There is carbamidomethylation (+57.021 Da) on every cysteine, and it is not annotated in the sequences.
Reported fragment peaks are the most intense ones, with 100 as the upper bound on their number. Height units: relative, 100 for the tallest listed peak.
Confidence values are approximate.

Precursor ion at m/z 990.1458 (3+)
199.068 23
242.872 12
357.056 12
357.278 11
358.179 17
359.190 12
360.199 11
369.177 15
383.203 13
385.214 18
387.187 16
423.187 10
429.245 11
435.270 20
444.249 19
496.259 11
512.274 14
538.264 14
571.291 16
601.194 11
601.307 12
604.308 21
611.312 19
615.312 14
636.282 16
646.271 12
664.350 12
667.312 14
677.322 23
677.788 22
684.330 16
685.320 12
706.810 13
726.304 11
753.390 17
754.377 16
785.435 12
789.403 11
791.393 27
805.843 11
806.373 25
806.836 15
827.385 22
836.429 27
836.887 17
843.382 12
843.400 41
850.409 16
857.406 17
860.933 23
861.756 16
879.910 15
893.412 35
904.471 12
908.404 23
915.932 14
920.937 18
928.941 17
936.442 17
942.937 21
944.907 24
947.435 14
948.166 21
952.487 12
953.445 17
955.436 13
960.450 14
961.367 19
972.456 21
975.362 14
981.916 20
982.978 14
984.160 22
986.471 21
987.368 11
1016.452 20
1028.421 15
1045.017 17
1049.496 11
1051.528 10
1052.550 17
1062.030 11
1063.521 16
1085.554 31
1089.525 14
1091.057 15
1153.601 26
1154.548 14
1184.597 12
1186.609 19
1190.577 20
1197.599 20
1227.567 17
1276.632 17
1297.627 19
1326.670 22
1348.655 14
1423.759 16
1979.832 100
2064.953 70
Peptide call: DSAIKFELFTSSSEENVIQGSQEGHTK
Estimated probability: 90%
Theoretical neutral mass: 2967.4098 Da | Precursor error: +2.0 ppm | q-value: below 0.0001 | Organism: Flavobacterium johnsoniae
Ion assignments:
ion	m/z
y19	2064.95
y8	843.40
b16(2+)	893.41
b7	791.39
b12	1326.67
b15-H2O(2+)	827.39
precursor-H2O(3+)	984.16
b17(2+)	942.94
b22-H2O(2+)	1190.58
y12	1297.63
b11-H2O(2+)	611.31
y3	385.21
y9-H2O	953.45
y22(2+)	1227.57
b4	387.19
y5	571.29
b19(2+)	1063.52
b4-H2O	369.18
y20(2+)	1089.53
a4	359.19
b8	904.47
int(FTSS)	423.19
b9	1051.53

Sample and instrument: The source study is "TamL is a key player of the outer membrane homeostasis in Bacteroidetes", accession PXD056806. The specimen is from Flavobacterium johnsoniae. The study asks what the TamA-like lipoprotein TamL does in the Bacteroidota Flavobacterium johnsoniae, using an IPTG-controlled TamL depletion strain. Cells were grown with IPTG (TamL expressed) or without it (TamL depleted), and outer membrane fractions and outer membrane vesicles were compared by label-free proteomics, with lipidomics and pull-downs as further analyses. Conditions of this sample: medium: CYE medium. The enzyme used for digestion was trypsin. Recorded on timsTOF Pro.